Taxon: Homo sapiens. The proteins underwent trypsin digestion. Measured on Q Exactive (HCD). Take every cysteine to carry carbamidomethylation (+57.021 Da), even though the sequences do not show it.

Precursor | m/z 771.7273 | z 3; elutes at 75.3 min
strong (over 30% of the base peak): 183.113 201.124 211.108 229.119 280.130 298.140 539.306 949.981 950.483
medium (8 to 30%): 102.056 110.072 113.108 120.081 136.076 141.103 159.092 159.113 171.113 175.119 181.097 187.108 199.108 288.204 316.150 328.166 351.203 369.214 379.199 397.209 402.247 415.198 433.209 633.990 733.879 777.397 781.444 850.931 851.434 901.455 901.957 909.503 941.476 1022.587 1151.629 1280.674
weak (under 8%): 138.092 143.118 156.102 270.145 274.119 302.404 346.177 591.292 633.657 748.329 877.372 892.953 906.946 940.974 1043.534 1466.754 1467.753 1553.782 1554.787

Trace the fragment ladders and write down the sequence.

The precursor at m/z 771.7273, charge 3+, has a neutral mass of 2312.160 Da.

For the y series, read from the C-terminus and start from water plus a proton (19.018):
y1 175.119: +156.101 = R
y2 288.204: +113.085 = L/I
y3 402.247: +114.043 = N
y4 539.306: +137.059 = H
y(n) 781.444: +242.138 = a gap (could be E + L/I, or K + N, in either order)
y(n) 909.503: +128.059 = Q
y(n) 1022.587: +113.084 = L/I
y(n) 1151.629: +129.042 = E
y(n) 1280.674: +129.045 = E
y(n) 1466.754: +186.080 = W
y(n) 1553.782: +87.028 = S
The whole peptide (MH+) lies 759.39 above the last y ion, matching an unresolved gap

b series | from N-terminus | start H+ (1.007):
b2 229.119: +228.112 = a gap (could be D + L/I, or E + V, or M + P, in either order)
b3 316.150: +87.031 = S

Given the precursor mass, the b ion at 316.150 and the y ion at 1553.782 break bonds that are 444.24 apart: an unresolved gap

Partial sequence: <228.112>S<444.24>SWEELQ<242.138>HNLR. L stands for leucine or isoleucine, which have the same mass.

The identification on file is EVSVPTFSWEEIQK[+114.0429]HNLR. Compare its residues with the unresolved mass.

EV weighs 228.111, for the gap of 228.112.
VPTF weighs 444.237, for the gap of 444.24.
K[+114.0429] weighs 242.138, for the gap of 242.138.
Total: 2312.155 Da calculated, 2312.160 Da from the precursor.

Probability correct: 0.99
Peak labels: 102.06 a1, 110.07 imm H, 120.08 imm F, 159.09 imm W, 159.11 int(VS-28), 171.11 int(PT-28), 175.12 y1, 181.10 int(PT-18), 187.11 int(VS), 199.11 int(PT), 201.12 a2, 211.11 b2-18, 229.12 b2, 274.12 int(SW), 288.20 y2, 298.14 b3-18, 316.15 b3, 328.17 int(PTF-18), 346.18 int(PTF), 397.21 b4-18, 402.25 y3, 433.21 int(PTFS), 539.31 y4, 733.88 y10^2, 748.33 int(PTFSWE), 777.40 y11^2, 781.44 y5, 850.93 y12^2, 851.43 y12^2 M+1, 901.46 y13^2, 901.96 y13^2 M+1, 909.50 y6, 940.97 y14-18^2, 941.48 y14-17^2, 949.98 y14^2, 950.48 y14^2 M+1, 1022.59 y7, 1151.63 y8, 1280.67 y9, 1466.75 y10, 1467.75 y10 M+1, 1553.78 y11, 1554.79 y11 M+1